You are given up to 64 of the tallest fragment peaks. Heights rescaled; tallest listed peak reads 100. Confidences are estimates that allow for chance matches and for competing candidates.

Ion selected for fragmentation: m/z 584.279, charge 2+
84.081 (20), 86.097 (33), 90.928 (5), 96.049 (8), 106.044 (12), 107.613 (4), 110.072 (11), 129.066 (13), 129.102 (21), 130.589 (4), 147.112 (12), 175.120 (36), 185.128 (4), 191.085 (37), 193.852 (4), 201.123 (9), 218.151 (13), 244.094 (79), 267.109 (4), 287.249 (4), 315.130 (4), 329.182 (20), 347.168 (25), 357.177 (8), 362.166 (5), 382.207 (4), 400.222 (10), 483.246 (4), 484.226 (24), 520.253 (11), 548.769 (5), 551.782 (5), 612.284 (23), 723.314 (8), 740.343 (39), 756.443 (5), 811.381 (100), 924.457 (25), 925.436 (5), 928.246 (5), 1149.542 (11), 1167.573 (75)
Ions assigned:
86.097: Imm-L/I
110.072: Imm-H
129.066: b2
175.120: y1
185.128: int. LA
244.094: b3
329.182: a4
347.168: y3
357.177: b4
362.166: y6-NH3^2+
484.226: y4
520.253: y9^2+
548.769: y10^2+
612.284: y5
723.314: y6-NH3
740.343: y6
811.381: y7
924.457: y8
Best hit: AGDLAQQHGDR
Confidence in the match: confident, 99%
Alternatives: n/a
PTMs: none
Matched intensity: 62%
Backbone bonds with an ion: 9 of 10
From protein: Antitoxin (SRIMR7_10265, A0ABY3YXN4)
Protein's organism: Streptomyces rimosus

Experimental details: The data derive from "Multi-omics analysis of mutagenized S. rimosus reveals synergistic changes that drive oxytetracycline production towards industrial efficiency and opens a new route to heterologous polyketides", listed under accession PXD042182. In terms of species, the sample is from Streptomyces rimosus subsp. rimosus. Recorded for this sample: material: cells. Peptides were produced with trypsin as the protease. Instrument for these spectra: Q Exactive HF. Fragment peaks have been charge-reduced to 1+ wherever their charge could be determined.